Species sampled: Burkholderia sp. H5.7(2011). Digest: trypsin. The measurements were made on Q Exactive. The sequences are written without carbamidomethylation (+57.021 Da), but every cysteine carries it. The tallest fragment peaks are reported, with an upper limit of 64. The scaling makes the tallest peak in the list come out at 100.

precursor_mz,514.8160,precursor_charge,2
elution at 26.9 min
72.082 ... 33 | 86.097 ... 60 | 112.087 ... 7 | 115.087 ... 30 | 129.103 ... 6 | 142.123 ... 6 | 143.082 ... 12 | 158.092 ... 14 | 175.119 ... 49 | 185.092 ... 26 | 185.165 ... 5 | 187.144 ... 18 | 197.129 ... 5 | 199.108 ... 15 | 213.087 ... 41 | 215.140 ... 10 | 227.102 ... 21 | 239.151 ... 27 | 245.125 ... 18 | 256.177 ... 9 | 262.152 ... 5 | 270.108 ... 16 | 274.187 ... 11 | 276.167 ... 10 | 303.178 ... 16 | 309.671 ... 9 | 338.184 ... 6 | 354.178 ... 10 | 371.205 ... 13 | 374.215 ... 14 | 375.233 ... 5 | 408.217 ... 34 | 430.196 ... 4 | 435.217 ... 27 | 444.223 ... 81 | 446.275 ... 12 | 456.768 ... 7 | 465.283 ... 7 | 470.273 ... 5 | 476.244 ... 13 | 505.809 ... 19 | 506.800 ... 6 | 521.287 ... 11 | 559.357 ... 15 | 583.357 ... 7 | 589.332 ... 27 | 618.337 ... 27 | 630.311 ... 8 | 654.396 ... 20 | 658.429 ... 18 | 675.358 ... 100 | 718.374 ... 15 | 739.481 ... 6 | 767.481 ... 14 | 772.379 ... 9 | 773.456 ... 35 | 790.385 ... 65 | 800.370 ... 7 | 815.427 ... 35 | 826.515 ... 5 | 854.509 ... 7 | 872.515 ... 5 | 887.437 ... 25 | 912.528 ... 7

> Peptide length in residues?
Length: 9 residues.

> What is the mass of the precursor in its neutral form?
1027.617 Da, the result of (m/z minus 1.00728) times 2.

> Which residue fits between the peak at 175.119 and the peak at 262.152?
It works out to 87.033, which fits serine (S) (residue mass 87.032).

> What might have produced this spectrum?
VRDVIALSR (very strong)

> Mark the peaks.
y1 +R 175.119
y2 +S 262.152
y3 +L 375.233
y4 +A 446.275
y5 +I 559.357
y6 +V 658.429
y7 +D 773.456
y8^2 +R 465.283
b2 +VR 256.177
b3 +D 371.205
b4 +V 470.273
b5 +I 583.357
b6 +A 654.396
b7 +L 767.481
b8 +S 854.509
y1-NH3 158.092
y2-NH3 245.125
y8-NH3 912.528
y8-NH3^2 456.768
b2-NH3 239.151
b3-NH3 354.178
a7 739.481
a8 826.515
precursor-H2O^2 505.809
imm V 72.082
imm L/I 86.097
imm R-NH3 112.087
Apparently also in the isolation window: AAPDGPFAGAR/2 at m/z 515.26, with b2 143.082, y3 303.178, y4 374.215, y5 521.287, y6 618.337, y7 675.358, y8 790.385, y9 887.437